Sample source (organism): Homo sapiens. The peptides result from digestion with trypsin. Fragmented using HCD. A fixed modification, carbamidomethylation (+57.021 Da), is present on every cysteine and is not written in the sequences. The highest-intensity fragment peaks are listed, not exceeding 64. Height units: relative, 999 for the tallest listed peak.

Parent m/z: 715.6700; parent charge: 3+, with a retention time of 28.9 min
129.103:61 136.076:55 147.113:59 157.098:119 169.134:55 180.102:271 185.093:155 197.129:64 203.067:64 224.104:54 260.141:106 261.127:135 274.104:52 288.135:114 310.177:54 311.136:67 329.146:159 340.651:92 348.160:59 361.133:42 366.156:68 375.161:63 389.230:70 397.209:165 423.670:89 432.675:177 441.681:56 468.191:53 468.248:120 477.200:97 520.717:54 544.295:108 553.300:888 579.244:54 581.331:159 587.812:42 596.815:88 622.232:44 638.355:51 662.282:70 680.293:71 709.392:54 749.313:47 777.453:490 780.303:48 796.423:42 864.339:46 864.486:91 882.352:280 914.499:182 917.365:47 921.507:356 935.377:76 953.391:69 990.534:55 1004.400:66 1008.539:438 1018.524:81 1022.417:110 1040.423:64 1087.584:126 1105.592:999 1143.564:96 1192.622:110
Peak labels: y1+ 147.113, y2+ 310.177, y3+ 397.209, y4+ 468.248, y5+ 581.331, y7+ 777.453, y7++ 389.230, y8+ 864.486, y9+ 921.507, y10+ 1008.539, y11+ 1105.592, y11++ 553.300, y12+ 1192.622, y12++ 596.815, b2+ 261.127, b3+ 348.160, b6+ 579.244, b7+ 680.293, b9+ 882.352, b10+ 953.391, b11+ 1040.423, y1-H2O+ 129.103, y10-H2O+ 990.534, y11-H2O+ 1087.584, y11-H2O++ 544.295, y12-H2O++ 587.812, b2-CH4SO+ 197.129, b7-H2O+ 662.282, b8-H2O+ 749.313, b9-H2O+ 864.339, b10-H2O+ 935.377, b11-H2O+ 1022.417, internal SP-CO 157.098, internal SP 185.093, internal SD 203.067, internal SDA 274.104, internal SPSG 329.146, imm(Y) 136.076
Likeliest peptide: LM(ox)SSSGTSDASPSGSPVLASYK
Confidence: 99%
Modifications: oxidation on M2
Chemical formula: C89H145N23O36S
Theoretical neutral mass: 2143.9943 Da
Mass error: -2.9 ppm
Backbone bonds with an ion: 16 of 21
Organism: Homo sapiens